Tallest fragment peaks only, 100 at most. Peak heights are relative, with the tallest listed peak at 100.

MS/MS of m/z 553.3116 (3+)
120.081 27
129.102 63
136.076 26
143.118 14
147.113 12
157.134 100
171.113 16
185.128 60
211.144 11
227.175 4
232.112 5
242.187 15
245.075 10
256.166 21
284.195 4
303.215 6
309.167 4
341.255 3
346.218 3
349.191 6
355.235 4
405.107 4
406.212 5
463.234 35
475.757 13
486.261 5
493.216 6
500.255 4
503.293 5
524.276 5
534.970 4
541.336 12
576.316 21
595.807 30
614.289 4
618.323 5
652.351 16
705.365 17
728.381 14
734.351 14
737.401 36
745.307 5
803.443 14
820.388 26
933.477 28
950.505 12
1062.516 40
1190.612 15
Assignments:
mz,ion
147.11,y1
349.19,y3
406.21,y4
463.23,y5
576.32,y6
705.37,y7
820.39,y8
933.48,y9
1062.52,y10
1190.61,y11
595.81,y11++
652.35,y12++
737.40,y14++
185.13,b2
256.17,b3
355.24,b4
129.10,y1-H2O
157.13,a2
143.12,internal AV-CO
171.11,internal AV
242.19,internal IK
245.08,internal DE
284.20,internal LAV
341.26,internal VIK
Candidate: ALAVIKEIDELGGMAK
How sure: 99%
Calculated mass: 1656.9120 Da; Error: +0.6 ppm; Cleavages seen: 13 of 15; Protein match: Probable methylmalonyl-CoA mutase, mitochondrial (mmcm-1, Q23381); Position in protein: 434-449; Observed mass: 1656.913 Da; Order taken from the database: A1-L2, M14-A15

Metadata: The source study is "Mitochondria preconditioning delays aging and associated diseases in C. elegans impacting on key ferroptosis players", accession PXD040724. Taxon: Caenorhabditis elegans. Enzyme: trypsin. The experiment used Q Exactive as its mass spectrometer.